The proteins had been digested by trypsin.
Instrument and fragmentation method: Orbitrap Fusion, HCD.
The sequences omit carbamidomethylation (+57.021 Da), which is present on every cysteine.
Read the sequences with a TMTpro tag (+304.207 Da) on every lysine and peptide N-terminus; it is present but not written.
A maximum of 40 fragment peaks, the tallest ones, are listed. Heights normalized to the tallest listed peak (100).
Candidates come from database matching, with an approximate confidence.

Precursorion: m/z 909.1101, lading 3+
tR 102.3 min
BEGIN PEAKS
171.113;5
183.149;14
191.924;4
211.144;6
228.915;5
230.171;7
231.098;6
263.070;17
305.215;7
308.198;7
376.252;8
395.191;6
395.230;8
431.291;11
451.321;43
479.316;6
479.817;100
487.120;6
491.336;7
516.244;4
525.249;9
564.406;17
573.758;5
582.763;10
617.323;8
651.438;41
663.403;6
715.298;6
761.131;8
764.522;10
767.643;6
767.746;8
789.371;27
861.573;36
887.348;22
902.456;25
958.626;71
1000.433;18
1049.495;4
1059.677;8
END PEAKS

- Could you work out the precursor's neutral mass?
  2724.308 Da, from (m/z − 1.00728) × 3.

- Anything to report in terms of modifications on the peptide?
  Yes, list phosphorylation on S3 and oxidation on M8.

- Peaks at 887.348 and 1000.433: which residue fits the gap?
  The residue matching the gap of 113.085 is leucine or isoleucine (L/I), residue mass 113.084.

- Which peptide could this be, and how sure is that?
  AGS(+79.97)DGDIM(+15.99)DSSTETPPISIK (very strong, 99%)

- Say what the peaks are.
  479.817 y6++, 958.626 y6+, 451.321 y1+, 651.438 y3+, 861.573 y5+, 789.371 b6-H3PO4+, 902.456 b7-H3PO4+, 887.348 b6+, 1000.433 b7+, 263.070 internal M(+15.99)D, 564.406 y2+, 183.149 internal PI-CO, 431.291 y5++, 764.522 y4+, 617.323 b4-H3PO4+, 376.252 b1+, 1059.677 y7+, 395.230 internal PPIS, 305.215 cleaved tag, 308.198 internal PPI, 231.098 internal TE, 715.298 b4+, 211.144 internal PI, 1049.495 b8-H3PO4+

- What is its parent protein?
  Capping protein, Arp2/3 and myosin-I linker protein 2 (Carmil2, Q3V3V9), residues 1132 to 1151.

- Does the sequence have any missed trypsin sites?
  The peptide contains none.

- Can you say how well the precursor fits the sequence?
  The computed m/z is 909.1093; the error is therefore +0.8 ppm.